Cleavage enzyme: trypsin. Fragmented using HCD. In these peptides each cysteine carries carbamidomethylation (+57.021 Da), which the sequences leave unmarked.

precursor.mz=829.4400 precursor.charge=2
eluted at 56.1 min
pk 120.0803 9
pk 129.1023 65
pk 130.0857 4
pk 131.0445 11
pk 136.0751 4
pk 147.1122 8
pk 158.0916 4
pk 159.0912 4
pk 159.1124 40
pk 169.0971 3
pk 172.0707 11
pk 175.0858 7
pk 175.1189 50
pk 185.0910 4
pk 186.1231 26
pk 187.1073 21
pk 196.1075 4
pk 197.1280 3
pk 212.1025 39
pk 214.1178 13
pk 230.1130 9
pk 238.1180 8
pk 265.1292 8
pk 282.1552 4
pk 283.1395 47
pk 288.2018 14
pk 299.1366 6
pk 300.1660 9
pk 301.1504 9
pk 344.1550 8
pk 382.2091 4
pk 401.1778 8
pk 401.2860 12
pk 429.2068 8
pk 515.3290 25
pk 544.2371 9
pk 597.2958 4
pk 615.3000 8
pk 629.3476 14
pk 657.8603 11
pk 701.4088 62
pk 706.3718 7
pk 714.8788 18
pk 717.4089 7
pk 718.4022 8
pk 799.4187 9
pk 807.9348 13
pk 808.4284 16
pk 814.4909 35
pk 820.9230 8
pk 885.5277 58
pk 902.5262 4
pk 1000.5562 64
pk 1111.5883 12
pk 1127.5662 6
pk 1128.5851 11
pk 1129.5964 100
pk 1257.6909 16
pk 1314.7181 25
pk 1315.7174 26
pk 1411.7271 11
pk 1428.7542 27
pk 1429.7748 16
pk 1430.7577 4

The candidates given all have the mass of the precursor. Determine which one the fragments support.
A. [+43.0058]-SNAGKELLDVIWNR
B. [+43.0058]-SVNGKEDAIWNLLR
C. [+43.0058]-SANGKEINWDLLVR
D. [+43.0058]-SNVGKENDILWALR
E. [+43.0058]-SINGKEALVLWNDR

Answer: B ([+43.0058]-SVNGKEDAIWNLLR).

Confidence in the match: confident
Peaks accounted for:
mz,ion
131.0445,b1
158.0916,y1-NH3
159.0912,immonium W
172.0707,int NG
175.1189,y1
186.1231,int GK
212.1025,b2-H2O
214.1178,int VN
230.1130,b2
288.2018,y2
300.1660,int NGK
344.1550,b3
401.1778,b4
401.2860,y3
429.2068,int NGKE
515.3290,y4
629.3476,y10^2
657.8603,y11^2
701.4088,y5
706.3718,y12-NH3^2
714.8788,y12^2
814.4909,y6
820.9230,precursor-NH3^2
885.5277,y7
1000.5562,y8
1111.5883,y9-H2O
1129.5964,y9
1257.6909,y10
1314.7181,y11
1315.7174,y11 M+1
1411.7271,y12-NH3
1428.7542,y12